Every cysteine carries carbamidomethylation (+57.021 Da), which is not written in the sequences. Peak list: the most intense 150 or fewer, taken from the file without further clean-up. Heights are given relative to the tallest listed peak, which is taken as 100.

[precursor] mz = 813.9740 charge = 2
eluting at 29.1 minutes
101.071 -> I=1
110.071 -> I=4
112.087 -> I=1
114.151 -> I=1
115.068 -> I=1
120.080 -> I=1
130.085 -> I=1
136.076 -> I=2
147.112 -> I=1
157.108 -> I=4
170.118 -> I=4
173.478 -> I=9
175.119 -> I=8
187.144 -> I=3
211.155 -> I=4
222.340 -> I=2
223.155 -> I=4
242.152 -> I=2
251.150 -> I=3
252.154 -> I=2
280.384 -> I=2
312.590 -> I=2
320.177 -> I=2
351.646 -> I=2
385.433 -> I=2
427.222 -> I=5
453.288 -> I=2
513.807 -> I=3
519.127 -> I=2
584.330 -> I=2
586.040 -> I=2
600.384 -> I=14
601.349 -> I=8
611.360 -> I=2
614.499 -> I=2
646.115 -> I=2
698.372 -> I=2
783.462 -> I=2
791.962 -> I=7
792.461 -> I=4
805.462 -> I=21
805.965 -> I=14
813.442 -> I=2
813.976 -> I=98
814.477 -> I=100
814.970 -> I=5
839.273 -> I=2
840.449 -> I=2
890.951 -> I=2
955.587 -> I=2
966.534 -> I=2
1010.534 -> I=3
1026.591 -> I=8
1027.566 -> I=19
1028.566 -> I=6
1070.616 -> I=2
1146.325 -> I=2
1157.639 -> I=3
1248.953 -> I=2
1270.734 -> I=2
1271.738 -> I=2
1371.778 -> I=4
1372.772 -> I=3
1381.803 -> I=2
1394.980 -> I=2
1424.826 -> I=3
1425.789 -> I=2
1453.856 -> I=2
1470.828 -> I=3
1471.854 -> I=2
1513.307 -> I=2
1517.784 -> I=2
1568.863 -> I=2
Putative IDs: {"RVTIMPK[hydroxyisobutyryl]DIQLAR": "85%"}
Modifications: hydroxyisobutyrylation on K7; Elemental formula: C71H127N21O20S; Calculated monoisotopic mass: 1625.9287 Da; Error: +2.9 ppm; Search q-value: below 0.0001
Assigned peaks: y1 (175.119), y5 (600.384), y8 (1026.591), y8^2+ (513.807), y9 (1157.639), y10 (1270.734), y11 (1371.778), y12 (1470.828), b5 (601.349), b8 (1027.566), b11 (1381.803), y1-18 (157.108), y6-17 (698.372), b4-17 (453.288), b5-17 (584.330), b8-17 (1010.534), parent-17^2+ (805.462), parent^2+ (813.976), int IQ (242.152), int PK[hydroxyisobutyryl]D (427.222), immonium Q (101.071), immonium R-17 (112.087), parent-17^2+ iso1 (805.965), parent^2+ iso1 (814.477), b8 iso1 (1028.566), y10 iso1 (1271.738), y11 iso1 (1372.772)

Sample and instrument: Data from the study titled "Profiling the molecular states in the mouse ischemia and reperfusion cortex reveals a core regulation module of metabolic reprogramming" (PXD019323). This sample is of Mus musculus origin. The digestion used trypsin. The peptide ions were fragmented by HCD; the mass spectrometer was Q Exactive Plus.